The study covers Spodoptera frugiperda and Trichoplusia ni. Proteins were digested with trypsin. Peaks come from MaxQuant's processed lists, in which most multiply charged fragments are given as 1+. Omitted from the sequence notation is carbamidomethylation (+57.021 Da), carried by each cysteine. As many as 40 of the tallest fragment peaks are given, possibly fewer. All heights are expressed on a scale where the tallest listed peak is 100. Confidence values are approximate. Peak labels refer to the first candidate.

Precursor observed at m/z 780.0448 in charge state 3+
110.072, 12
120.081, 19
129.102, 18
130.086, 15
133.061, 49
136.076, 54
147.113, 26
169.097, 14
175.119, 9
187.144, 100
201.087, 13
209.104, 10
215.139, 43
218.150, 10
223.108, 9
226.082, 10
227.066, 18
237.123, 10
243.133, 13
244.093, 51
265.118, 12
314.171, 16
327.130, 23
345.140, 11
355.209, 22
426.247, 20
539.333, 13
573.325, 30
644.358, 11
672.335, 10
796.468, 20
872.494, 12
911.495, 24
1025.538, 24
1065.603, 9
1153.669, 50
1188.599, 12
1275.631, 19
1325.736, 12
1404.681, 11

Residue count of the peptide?
21 amino acid residues.

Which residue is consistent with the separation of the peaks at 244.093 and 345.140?
With a residue mass of 101.048, threonine (T) matches the gap of 101.047.

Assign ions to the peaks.
y1+	147.11
y2+	218.15
y3+	355.21
y4+	426.25
y5+	539.33
y8+	796.47
y9+	911.50
y10+	1025.54
y11+	1188.60
y12+	1275.63
y13+	1404.68
b2+	244.09
b3+	345.14
y1-H2O+	129.10
y1-NH3+	130.09
b2-H2O+	226.08
b2-NH3+	227.07
b3-H2O+	327.13
internal-AE	201.09
internal-AH	209.10
internal-EL-CO	215.14
internal-TY-CO	237.12
internal-EL	243.13
internal-TY	265.12
internal-LAE	314.17
Imm-H	110.07
Imm-Y	136.08

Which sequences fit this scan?
- DQTYLAELESYNN[Deamidated]GTVLAHAK - 98%

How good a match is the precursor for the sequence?
m/z calculated: 780.0448. Resulting error: 0.0 ppm.